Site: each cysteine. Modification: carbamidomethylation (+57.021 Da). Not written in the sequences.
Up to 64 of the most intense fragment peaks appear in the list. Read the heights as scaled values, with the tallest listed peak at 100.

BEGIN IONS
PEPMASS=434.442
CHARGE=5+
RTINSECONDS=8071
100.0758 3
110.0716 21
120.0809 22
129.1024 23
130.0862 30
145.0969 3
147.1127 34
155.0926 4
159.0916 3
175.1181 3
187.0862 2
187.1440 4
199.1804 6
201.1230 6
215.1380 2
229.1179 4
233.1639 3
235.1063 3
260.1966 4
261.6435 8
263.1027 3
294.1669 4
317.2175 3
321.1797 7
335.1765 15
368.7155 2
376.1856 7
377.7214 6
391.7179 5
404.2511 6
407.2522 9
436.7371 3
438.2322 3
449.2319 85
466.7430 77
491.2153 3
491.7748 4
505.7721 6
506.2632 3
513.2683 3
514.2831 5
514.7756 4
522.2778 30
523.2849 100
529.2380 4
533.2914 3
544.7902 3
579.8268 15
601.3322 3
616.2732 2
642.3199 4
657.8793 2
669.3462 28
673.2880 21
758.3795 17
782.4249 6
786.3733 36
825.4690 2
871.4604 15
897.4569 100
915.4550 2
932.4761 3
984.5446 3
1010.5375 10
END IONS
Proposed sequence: RHLDFLDILLGARDESGIK
Confidence: confident, 99%
Mods: none
Formula: C96H158N28O29
Calculated mass: 2167.1750 Da
Explained intensity: 80%
Cleavages seen: 15 of 18
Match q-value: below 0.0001
Measured neutral mass: 2167.174 Da
Order not shown by the fragments: R1-H2, A12-D14
Labelled peaks:
110.0716 H immonium
120.0809 F immonium
129.1024 y1-H2O
130.0862 y1-NH3
147.1127 y1
201.1230 internal LD-CO
229.1179 internal LD
235.1063 internal DF-CO
260.1966 y2
261.6435 b4^2
263.1027 internal DF
294.1669 b2
317.2175 y3
335.1765 b5^2
376.1856 internal LDF
391.7179 b6^2
404.2511 y4
407.2522 b3
438.2322 y8^2
449.2319 b7^2
466.7430 y9^2
491.2153 internal DFLD
505.7721 b8^2
514.2831 y10-H2O^2
514.7756 y10-NH3^2
522.2778 b4
523.2849 y10^2
533.2914 y5
579.8268 y11^2
669.3462 b5
782.4249 b6
897.4569 b7
915.4550 y9-NH3
932.4761 y9
1010.5375 b8

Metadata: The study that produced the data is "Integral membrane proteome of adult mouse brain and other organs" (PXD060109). Biological source: Mus musculus. Conditions of this sample: genotype: wild type; material: kidney; extract: integral membrane fraction (carbonate-extracted); time: adult. Enzyme: trypsin.